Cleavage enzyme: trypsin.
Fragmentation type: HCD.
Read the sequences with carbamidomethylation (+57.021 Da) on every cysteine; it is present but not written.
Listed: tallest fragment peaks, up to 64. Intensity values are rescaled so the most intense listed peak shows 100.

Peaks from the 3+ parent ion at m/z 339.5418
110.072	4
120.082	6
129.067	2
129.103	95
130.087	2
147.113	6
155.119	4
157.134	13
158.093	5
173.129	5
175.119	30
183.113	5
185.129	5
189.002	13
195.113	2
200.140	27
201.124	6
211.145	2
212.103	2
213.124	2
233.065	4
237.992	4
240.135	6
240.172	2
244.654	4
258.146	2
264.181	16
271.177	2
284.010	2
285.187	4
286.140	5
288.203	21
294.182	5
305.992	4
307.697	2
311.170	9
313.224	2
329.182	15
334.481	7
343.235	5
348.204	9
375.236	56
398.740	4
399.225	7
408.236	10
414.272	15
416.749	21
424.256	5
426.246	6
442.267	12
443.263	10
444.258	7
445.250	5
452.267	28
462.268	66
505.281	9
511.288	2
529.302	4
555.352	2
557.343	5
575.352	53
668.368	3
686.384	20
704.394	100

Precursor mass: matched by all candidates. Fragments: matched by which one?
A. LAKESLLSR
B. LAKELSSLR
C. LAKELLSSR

The answer is B. A count of matched b and y ions gives 10 for A, 12 for B and 10 for C.

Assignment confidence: 0.99
Assigned peaks:
m/z 157.134: a2
m/z 158.093: y1-NH3
m/z 173.129: int. LS-CO
m/z 175.119: y1
m/z 183.113: int. LS-H2O
m/z 185.129: b2
m/z 200.140: int. AK
m/z 201.124: int. LS
m/z 213.124: b4-NH3++
m/z 240.135: int. KE-H2O
m/z 258.146: int. KE
m/z 271.177: y2-NH3
m/z 288.203: y2
m/z 311.170: int. AKE-H2O
m/z 313.224: b3
m/z 329.182: int. AKE
m/z 375.236: y3
m/z 408.236: y7-NH3++
m/z 414.272: a4
m/z 416.749: y7++
m/z 424.256: b4-H2O
m/z 442.267: b4
m/z 443.263: y8-H2O++
m/z 444.258: y4-H2O
m/z 452.267: y8++
m/z 462.268: y4
m/z 555.352: b5
m/z 557.343: y5-H2O
m/z 575.352: y5
m/z 686.384: y6-H2O
m/z 704.394: y6